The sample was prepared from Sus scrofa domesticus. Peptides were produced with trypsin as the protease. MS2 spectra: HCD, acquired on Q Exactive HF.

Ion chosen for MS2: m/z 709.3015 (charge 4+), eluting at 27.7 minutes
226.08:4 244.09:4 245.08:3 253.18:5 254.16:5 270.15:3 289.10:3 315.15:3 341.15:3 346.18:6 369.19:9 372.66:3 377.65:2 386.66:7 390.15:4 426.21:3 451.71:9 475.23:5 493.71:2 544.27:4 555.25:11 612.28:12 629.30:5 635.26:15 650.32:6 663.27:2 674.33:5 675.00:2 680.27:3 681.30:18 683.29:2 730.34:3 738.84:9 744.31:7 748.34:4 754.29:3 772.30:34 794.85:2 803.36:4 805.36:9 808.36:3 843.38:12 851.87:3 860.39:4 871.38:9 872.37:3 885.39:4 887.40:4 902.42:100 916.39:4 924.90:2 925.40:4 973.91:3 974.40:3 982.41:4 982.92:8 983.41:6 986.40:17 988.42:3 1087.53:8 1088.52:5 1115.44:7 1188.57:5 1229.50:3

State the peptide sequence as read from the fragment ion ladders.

At charge 4+, a precursor m/z of 709.3015 gives a neutral mass of 2833.177 Da.

Series: y; read from: C-terminus; start: water plus a proton (19.018):
y? 346.18: +327.16 = a gap of unknown composition
y? 475.23: +129.05 = E
y? 635.26: +160.03 = C(+57.02)
y? 748.34: +113.08 = L/I
y? 805.36: +57.02 = G
y? 902.42: +97.06 = P
y? 1087.53: +185.11 = K(+57.02)
y? 1188.57: +101.04 = T
From the last y ion to the whole peptide (MH+): 1645.61 = a gap of unknown composition

With a proton (1.007) as the starting point, the b ladder from the N-terminus reads:
b2 254.16: +253.15 = a gap that may be P + R (this step gives no order)
b3 369.19: +115.03 = D
b4 426.21: +57.02 = G
b5 555.25: +129.04 = E
b6 612.28: +57.03 = G
b7 772.30: +160.02 = C(+57.02)
b8 871.38: +99.08 = V
b9 986.40: +115.02 = D
b10 1115.44: +129.04 = E
b11 1229.50: +114.06 = N

From b 1229.50, y 1188.57 and the neutral mass: 417.12 = a gap of unknown composition

Sequence with mass gaps: <gap 253.15>DGEGC[+57.0215]VDEN<gap 417.12>TK[+57.0215]PGLC[+57.0215]E<gap 327.16>. Mass does not tell L from I, so L stands for either.

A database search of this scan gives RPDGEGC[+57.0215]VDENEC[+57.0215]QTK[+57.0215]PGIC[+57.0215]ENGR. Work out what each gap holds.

RP accounts for the 253.15 gap (calc. 253.154).
EC[+57.0215]Q accounts for the 417.12 gap (calc. 417.132).
NGR accounts for the 327.16 gap (calc. 327.166).
Peptide mass: 2833.181 Da (calculated).

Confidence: high, 90%
Labelled peaks: y3 at 346.18, y4 at 475.23, y5 at 635.26, y6 at 748.34, y7 at 805.36, y8 at 902.42, y8++ at 451.71, y9 at 1087.53, y9++ at 544.27, y10 at 1188.57, y12++ at 738.84, y13++ at 803.36, y14++ at 860.39, y15++ at 924.90, y16++ at 982.41, b2 at 254.16, b3 at 369.19, b4 at 426.21, b5 at 555.25, b6 at 612.28, b7 at 772.30, b7++ at 386.66, b8 at 871.38, b9 at 986.40, b9++ at 493.71, b10 at 1115.44, b11 at 1229.50, y6-H2O at 730.34, y8-NH3 at 885.39, y11-NH3++ at 650.32, y13-NH3++ at 794.85, y14-NH3++ at 851.87, y15-NH3++ at 916.39, y16-NH3++ at 973.91, b7-H2O at 754.29, b7-H2O++ at 377.65, a7 at 744.31, a8 at 843.38, internal EN-H2O at 226.08, internal EN at 244.09, internal DE at 245.08, internal C[+57.0215]Q at 289.10, internal C[+57.0215]QT at 390.15, y15++ iso1 at 925.40